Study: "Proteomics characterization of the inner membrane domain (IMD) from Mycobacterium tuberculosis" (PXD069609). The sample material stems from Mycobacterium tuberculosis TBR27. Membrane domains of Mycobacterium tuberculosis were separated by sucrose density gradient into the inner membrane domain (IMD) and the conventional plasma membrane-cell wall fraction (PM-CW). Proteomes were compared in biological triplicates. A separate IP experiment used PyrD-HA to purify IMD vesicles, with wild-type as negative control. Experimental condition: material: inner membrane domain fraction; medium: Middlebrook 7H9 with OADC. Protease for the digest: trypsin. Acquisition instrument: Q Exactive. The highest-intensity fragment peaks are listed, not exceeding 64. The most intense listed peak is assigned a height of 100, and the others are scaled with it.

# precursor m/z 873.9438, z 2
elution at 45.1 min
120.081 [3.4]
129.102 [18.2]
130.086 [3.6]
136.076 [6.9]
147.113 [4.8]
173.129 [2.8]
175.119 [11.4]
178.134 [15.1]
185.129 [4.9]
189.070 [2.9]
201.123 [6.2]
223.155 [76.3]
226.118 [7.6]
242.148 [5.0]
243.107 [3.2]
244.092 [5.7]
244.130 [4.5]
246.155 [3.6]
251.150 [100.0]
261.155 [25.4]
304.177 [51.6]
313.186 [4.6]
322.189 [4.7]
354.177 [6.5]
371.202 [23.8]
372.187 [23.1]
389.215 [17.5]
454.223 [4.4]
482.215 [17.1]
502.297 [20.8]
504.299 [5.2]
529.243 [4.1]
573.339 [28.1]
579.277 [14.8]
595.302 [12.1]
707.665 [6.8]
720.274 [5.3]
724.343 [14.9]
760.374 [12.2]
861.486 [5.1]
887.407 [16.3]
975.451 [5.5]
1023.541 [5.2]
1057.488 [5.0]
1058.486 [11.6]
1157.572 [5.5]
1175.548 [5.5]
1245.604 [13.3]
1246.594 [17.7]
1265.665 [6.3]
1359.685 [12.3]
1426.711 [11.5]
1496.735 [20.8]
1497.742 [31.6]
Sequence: HLAC[+57.0215]LEYSTVAIQNK 99%
Chemical formula: C76H123N21O24S | Monoisotopic mass: 1745.8771 Da | Error: -2.3 ppm | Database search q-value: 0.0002 | From protein: Galactofuranosyltransferase GlfT2 (glfT2, O53585) | Protein's organism: Mycobacterium tuberculosis | Measured neutral mass: 1745.873 Da
Peak identities:
129.102	y1-H2O
130.086	y1-NH3
136.076	Imm-Y
147.113	y1
173.129	int(TV-CO)
185.129	int(LA)
201.123	int(TV)
223.155	a2
242.148	int(IQ)
243.107	int(QN)
244.130	y2-NH3
251.150	b2
261.155	y2
304.177	b3-H2O
313.186	int(AIQ)
322.189	b3
371.202	y3-H2O
372.187	y3-NH3
389.215	y3
454.223	a4
482.215	b4
502.297	y4
529.243	b9-H2O²⁺
573.339	y5
595.302	b5
724.343	b6
887.407	b7
1023.541	y9
1057.488	b9-H2O
1245.604	b11
1246.594	b11 13C
1265.665	y11
1496.735	y13
1497.742	y13 13C